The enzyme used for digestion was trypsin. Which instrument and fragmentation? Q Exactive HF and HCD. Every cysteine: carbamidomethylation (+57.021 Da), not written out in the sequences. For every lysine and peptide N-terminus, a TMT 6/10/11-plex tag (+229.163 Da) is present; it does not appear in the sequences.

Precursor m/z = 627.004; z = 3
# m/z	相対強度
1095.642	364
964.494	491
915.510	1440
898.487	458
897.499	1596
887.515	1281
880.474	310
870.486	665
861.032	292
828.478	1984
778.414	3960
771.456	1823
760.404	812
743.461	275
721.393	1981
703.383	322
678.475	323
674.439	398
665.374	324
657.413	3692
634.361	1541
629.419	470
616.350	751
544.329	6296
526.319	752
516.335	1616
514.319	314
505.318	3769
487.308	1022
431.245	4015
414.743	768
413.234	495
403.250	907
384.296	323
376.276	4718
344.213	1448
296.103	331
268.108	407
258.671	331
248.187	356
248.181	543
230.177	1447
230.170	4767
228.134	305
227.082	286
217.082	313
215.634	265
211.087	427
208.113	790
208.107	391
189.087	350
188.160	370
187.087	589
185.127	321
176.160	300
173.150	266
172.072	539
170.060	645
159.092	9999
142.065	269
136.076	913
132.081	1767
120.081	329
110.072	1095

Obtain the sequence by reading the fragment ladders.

Precursor record: m/z 627.004 | charge 3+ | neutral mass 1877.990 Da.

y series | from C-terminus | start H2O + H+ (19.018):
y1 376.276: +357.258 = K(+229.16)
y2 505.318: +129.042 = E
y3 634.361: +129.043 = E
y4 721.393: +87.032 = S
y5 778.414: +57.021 = G
y6 964.494: +186.080 = W
MH+ - last y ion: 914.50 = a gap that this step does not resolve

b ladder as read from the N-terminus, with a proton (1.007) as the base:
b1 344.213: +343.206 = N with the terminal +229.16
b2 431.245: +87.032 = S
b3 544.329: +113.084 = L/I
b4 657.413: +113.084 = L/I
b5 771.456: +114.043 = N
b6 828.478: +57.022 = G
b7 915.510: +87.032 = S

NSLLNGSWGSEEK matches; calculated mass 1877.989 Da. Caveat: nothing in these steps tells L from I.

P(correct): 99%
Explained peaks:
159.09 imm. W
544.33 b(3)
230.17 tag ion
376.28 y(1)
431.25 b(2)
778.41 y(5)
505.32 y(2)
657.41 b(4)
828.48 b(6)
721.39 y(4)
771.46 b(5)
516.34 a(3)
897.50 b(7)-H2O
634.36 y(3)
344.21 b(1)
915.51 b(7)
887.52 a(7)
487.31 y(2)-H2O
403.25 a(2)
760.40 y(5)-H2O
526.32 b(3)-H2O
616.35 y(3)-H2O
172.07 internal NG
413.23 b(2)-H2O
964.49 y(6)
629.42 a(4)
898.49 b(7)-NH3
189.09 internal SE-CO
703.38 y(4)-H2O
217.08 internal SE
228.13 internal LN
743.46 a(5)